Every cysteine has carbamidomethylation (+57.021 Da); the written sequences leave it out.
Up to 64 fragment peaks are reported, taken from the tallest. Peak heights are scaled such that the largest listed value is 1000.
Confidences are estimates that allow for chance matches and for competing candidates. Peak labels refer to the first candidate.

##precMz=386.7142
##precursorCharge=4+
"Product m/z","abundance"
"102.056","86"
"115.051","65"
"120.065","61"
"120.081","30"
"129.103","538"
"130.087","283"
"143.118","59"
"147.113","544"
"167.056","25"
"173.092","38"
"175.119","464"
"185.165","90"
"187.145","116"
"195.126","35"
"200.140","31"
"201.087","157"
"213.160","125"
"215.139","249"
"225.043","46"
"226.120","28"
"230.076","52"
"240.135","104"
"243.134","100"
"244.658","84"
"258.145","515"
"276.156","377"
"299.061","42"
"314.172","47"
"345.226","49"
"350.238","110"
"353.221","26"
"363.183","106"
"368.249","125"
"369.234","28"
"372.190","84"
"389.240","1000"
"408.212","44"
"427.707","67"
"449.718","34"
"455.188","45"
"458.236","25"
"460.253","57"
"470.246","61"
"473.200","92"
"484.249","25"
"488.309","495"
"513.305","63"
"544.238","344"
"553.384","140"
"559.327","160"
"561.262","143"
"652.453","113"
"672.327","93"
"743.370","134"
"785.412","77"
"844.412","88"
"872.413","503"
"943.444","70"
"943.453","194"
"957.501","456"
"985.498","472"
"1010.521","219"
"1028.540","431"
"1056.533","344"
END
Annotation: y1 (147.113) | y2 (276.156) | y3 (389.240) | y3^2 (195.126) | y4 (488.309) | y4^2 (244.658) | b2 (115.051) | b3 (230.076) | b5 (473.200) | b6 (544.238) | b7 (672.327) | b8 (743.370) | b8^2 (372.190) | b9 (872.413) | b10 (985.498) | b11 (1056.533) | y1-H2O (129.103) | y1-NH3 (130.087) | y2-H2O (258.145) | b5-H2O (455.188) | b8-H2O^2 (363.183) | b9-H2O^2 (427.707) | b10-H2O^2 (484.249) | a10 (957.501) | a11 (1028.540) | internal-AE-CO (173.092) | internal-VL-CO (185.165) | internal-AK (200.140) | internal-AE (201.087) | internal-VL (213.160) | internal-EL-CO (215.139) | internal-EL (243.134) | internal-AEL (314.172) | E immonium (102.056)
Best hit: GGDKDAKAELAVLEK (prob. 99%)
Molecular formula: C66H114N18O24; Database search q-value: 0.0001; Protein: Ribosome-binding ATPase YchF (ychF, P0ABU3); Species: Escherichia coli; Measured neutral mass: 1542.828 Da; Order not fixed by the main ion series: K4-D5

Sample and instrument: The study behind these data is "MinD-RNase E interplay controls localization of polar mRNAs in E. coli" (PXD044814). Sample species: Escherichia coli. Sample conditions: strain: chi1488 (minicell-producing); material: minicells (cell poles); extract: anti-GFP pull-down of MS2-GFP-bound RNA, on-bead tryptic digest. The protease here was trypsin. Instrument for these spectra: Q Exactive Plus. Note that fragments of known charge are reported as if singly charged.